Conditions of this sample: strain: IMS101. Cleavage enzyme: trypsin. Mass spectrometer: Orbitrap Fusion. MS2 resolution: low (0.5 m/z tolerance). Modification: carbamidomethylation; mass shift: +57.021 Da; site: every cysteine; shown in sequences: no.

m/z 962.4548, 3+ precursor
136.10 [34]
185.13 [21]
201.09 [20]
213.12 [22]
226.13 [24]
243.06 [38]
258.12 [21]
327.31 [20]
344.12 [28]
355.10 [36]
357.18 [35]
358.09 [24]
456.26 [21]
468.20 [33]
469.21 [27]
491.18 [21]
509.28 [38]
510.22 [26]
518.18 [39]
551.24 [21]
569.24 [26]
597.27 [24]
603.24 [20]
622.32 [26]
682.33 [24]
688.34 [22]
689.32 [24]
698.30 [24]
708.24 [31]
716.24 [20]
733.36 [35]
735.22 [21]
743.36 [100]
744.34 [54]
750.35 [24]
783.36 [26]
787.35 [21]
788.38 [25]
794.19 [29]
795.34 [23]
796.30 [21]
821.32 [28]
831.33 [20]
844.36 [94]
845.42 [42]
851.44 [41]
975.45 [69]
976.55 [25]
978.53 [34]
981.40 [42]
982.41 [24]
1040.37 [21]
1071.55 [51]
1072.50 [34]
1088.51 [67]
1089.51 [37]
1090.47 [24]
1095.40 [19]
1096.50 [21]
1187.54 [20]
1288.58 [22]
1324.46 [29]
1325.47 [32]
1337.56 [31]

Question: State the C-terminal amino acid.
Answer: Lysine (K)

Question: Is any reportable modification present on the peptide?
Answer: Negative.

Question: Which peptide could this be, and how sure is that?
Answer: LENPPAQDIDEDMETVLMTPQELEK
ID confidence: 0.99

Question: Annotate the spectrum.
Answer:
m/z 743.36: y6
m/z 844.36: y7
m/z 975.45: y8
m/z 1088.51: y9
m/z 744.34: y6 13C
m/z 845.42: y7 13C
m/z 518.18: y4
m/z 243.06: b2
m/z 1089.51: y9 13C
m/z 733.36: b7-NH3
m/z 357.18: b3
m/z 978.53: b9
m/z 1337.56: b12
m/z 622.32: b6
m/z 976.55: y8 13C
m/z 750.35: b7
m/z 1288.58: y11
m/z 735.22: b13++
m/z 258.12: y2-H2O
m/z 551.24: b5
m/z 1187.54: y10